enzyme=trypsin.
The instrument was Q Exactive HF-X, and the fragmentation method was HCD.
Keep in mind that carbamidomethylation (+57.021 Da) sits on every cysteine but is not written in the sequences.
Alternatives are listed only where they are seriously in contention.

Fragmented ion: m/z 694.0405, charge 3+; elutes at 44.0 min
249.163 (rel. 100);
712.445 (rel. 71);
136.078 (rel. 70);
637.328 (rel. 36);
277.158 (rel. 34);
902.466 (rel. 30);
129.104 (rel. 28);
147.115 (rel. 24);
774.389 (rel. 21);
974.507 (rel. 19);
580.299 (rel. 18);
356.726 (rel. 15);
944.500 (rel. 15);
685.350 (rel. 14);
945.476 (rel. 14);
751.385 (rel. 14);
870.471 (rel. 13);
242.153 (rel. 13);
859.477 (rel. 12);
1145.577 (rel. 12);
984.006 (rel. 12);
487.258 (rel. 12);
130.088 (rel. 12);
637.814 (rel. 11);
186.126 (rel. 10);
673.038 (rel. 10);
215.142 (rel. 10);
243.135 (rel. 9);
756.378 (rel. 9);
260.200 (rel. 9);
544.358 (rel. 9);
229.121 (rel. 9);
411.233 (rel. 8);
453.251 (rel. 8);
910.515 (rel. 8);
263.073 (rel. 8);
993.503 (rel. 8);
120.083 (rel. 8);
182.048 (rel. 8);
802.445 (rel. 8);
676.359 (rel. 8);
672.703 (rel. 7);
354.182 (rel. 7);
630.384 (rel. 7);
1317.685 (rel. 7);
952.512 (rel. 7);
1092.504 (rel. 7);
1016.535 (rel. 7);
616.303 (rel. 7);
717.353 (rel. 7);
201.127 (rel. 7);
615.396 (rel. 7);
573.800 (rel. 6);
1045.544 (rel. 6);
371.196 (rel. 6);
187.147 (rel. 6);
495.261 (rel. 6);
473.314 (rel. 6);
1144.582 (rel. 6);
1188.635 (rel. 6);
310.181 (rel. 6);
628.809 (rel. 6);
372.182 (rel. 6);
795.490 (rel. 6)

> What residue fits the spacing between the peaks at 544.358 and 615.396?
Taking the difference yields 71.038, in agreement with alanine (A), residue mass 71.037.

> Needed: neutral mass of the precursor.
2079.100 Da = 3 × (m/z − 1.00728).

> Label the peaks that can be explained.
147.115 y1 +K; 260.200 y2 +L; 473.314 y4 +NV; 544.358 y5 +A; 615.396 y6 +A; 712.445 y7 +P; 356.726 y7^2+; 859.477 y8 +M[Oxidation]; 974.507 y9 +D; 1188.635 y11 +TI; 1317.685 y12 +E; 902.466 y17^2+; 984.006 y18^2+ +Y; 277.158 b2 +IY; 993.503 b9; 129.104 y1-18; 130.088 y1-17; 910.515 y9-64; 870.471 y17-64^2+; 249.163 a2; 672.703 precursor-64^3+; 186.126 GK internal; 187.147 TI-28 internal; 201.127 VE-28 internal; 215.142 TI internal; 229.121 VE internal; 263.073 DM[Oxidation] internal; 354.182 PAAN internal; 453.251 PAANV internal; 136.078 Y immonium; 673.038 precursor-64^3+ isotope

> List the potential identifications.
#1 IYSDGKVETIDM[Oxidation]PAANVLK	probable